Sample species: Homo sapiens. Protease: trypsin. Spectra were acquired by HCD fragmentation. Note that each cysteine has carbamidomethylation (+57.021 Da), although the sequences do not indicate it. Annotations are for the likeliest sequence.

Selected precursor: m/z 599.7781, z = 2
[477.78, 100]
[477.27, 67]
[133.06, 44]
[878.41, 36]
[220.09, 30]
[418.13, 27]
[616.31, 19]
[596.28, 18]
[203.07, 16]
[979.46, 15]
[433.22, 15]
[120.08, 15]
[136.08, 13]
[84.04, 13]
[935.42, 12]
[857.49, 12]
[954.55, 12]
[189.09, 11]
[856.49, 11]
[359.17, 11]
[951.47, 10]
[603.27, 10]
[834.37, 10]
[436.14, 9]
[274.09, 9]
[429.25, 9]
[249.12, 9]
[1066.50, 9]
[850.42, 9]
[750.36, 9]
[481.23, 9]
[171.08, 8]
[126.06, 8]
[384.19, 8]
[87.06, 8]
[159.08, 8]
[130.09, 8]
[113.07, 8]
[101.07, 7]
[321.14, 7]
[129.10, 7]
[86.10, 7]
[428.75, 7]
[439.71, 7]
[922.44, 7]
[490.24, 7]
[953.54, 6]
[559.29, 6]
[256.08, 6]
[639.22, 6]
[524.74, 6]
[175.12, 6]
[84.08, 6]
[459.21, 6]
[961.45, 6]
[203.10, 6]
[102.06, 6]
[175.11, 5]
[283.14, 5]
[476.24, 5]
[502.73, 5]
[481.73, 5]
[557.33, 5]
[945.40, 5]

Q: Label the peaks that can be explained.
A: 133.06: y1+ +N; 220.09: y2+ +S; 321.14: y3+ +T; 603.27: y6+ +PGQ; 922.44: y8+ +RY; 433.22: b3+ +FER; 596.28: b4+ +Y; 750.36: b6+ +PG; 878.41: b7+ +Q; 439.71: b7++; 979.46: b8+ +T; 490.24: b8++; 1066.50: b9+ +S; 203.07: y2-NH3+; 961.45: b8-H2O+; 481.23: b8-H2O++; 481.73: b8-NH3++; 524.74: b9-H2O++; 249.12: a2+; 850.42: a7+; 951.47: a8+; 283.14: int. PGQ; 84.04: imm. E-H2O; 87.06: imm. N; 101.07: imm. Q; 102.06: imm. E; 120.08: imm. F; 136.08: imm. Y

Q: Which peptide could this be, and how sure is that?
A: FERYPGQTSN
ID confidence: confident
Other contenders: none in contention

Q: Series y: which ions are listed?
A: y1, y2, y3, y6 and y8.

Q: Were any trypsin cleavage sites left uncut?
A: Number missed: 1, directly after R3.